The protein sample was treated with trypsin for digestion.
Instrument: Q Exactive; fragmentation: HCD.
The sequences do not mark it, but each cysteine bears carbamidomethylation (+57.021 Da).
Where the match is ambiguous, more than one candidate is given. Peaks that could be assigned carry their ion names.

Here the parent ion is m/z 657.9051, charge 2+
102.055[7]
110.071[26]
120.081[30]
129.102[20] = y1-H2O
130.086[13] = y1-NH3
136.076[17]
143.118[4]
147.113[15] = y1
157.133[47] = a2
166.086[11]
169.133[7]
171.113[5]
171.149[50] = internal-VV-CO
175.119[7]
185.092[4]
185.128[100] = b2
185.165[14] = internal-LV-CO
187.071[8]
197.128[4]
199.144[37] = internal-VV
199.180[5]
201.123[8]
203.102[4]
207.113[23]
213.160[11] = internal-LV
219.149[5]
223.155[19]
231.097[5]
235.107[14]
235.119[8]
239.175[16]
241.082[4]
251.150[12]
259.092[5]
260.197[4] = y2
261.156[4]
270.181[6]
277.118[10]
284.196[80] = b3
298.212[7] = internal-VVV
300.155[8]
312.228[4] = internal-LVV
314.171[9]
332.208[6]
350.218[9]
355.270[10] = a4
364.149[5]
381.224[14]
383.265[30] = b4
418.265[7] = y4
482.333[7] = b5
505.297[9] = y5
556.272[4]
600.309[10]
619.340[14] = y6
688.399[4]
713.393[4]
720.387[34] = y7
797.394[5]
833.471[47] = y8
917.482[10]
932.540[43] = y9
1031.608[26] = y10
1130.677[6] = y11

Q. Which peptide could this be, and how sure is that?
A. ALVVVITNSGTIK
Probability correct: 0.99